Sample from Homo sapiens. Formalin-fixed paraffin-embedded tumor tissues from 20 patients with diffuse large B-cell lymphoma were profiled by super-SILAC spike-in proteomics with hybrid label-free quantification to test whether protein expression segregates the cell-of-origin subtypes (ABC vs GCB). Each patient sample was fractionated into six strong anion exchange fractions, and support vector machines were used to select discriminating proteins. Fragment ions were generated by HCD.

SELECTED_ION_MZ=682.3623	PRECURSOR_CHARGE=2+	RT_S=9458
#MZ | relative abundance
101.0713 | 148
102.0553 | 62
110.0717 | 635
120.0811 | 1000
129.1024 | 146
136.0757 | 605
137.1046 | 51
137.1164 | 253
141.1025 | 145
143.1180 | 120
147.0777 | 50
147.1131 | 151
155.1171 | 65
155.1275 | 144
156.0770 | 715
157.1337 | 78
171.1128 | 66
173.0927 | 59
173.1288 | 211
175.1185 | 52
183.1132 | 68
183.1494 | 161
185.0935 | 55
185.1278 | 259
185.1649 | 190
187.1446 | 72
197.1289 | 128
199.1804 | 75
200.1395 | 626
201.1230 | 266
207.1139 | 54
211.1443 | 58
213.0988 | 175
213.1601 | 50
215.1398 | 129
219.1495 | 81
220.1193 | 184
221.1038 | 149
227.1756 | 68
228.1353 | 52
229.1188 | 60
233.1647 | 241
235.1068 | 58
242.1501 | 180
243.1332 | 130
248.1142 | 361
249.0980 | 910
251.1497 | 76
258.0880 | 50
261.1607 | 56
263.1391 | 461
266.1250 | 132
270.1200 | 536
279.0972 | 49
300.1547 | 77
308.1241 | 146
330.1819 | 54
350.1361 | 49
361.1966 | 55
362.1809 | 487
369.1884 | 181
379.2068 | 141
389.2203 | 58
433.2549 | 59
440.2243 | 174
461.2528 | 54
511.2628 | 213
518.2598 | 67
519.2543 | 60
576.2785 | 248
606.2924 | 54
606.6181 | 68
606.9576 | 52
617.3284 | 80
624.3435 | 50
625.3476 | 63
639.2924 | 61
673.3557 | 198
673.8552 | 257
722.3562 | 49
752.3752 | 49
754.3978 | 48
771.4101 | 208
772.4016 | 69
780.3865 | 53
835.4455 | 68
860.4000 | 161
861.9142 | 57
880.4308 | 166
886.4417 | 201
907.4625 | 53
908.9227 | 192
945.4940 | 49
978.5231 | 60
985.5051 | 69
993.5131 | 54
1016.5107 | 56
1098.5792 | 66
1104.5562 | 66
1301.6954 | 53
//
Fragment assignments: 156.0770 is y1 | 213.0988 is y2 | 270.1200 is y3 | 369.1884 is y4 | 440.2243 is y5 | 511.2628 is y6 | 624.3435 is y7 | 771.4101 is y8 | 886.4417 is y9 | 985.5051 is y10 | 266.1250 is b2 | 379.2068 is b3 | 248.1142 is b2-H2O | 249.0980 is b2-NH3 | 361.1966 is b3-H2O | 362.1809 is b3-NH3 | 461.2528 is b4-NH3 | 576.2785 is b5-NH3 | 722.3562 is b6-H2O | 835.4455 is b7-H2O | 907.4625 is b8-NH3 | 101.0713 is a1 | 673.3557 is p-H2O++ | 673.8552 is p-NH3++ | 143.1180 is int AV-CO | 157.1337 is int LA-CO | 171.1128 is int AV | 185.1278 is int LA | 185.1649 is int LV-CO | 213.1601 is int LV | 228.1353 is int AVG | 233.1647 is int FL-CO | 242.1501 is int AAV | 251.1497 is int HL | 261.1607 is int FL | 110.0717 is imm H | 120.0811 is imm F
Leading candidate: QHLVDFLAAVGGH
Conf.: firm
Modifications: none
Elemental formula: C62H94N18O17
Precursor mass error: +4.1 ppm
Share of listed intensity explained: 55%
Source protein: Tyrosine--tRNA ligase, mitochondrial (YARS2, Q9Y2Z4)
Organism: Homo sapiens
Precursor neutral mass: 1362.710 Da
Order not shown by the fragments: Q1-H2